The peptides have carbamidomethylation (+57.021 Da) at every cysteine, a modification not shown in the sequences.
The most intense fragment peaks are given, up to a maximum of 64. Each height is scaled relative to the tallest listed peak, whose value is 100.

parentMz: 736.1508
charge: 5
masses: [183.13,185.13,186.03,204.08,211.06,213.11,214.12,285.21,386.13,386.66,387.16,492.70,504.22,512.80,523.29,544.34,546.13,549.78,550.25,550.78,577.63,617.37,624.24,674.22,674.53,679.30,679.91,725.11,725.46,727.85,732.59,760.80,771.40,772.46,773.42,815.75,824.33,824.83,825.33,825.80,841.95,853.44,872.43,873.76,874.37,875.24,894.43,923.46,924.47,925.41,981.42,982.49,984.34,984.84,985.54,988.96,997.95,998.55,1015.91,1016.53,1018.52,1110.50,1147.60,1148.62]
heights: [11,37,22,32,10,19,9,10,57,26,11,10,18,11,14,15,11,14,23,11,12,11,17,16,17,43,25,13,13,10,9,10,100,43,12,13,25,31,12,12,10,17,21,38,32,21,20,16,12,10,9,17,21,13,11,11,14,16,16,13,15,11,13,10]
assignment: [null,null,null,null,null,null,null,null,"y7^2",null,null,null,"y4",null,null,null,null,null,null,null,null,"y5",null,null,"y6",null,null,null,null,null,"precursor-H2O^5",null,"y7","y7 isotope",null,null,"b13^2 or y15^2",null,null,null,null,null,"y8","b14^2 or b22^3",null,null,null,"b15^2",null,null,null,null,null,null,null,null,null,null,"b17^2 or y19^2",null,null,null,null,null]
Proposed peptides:
1. KNHEEEM(+15.99)KEFSNQVVGQVNVEM(+15.99)DATPGIDLTR: highly likely
Modified residues: oxidation on M7 and oxidation on M22
Molecular formula: C153H246N44O57S2
Theoretical neutral mass: 3675.7145 Da
Precursor mass error: +0.8 ppm
Bonds covered: 6 of 31
Species: Homo sapiens
Precursor neutral mass: 3675.718 Da

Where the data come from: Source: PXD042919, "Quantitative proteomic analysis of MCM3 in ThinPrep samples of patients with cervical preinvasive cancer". Organism of origin: Homo sapiens. Recorded for this sample: material: cervical cytology cells (ThinPrep liquid-based sample); method: Orbitrap Fusion Lumos, DDA. Proteins were subjected to digestion with trypsin. MS2 resolution: low (0.5 m/z tolerance).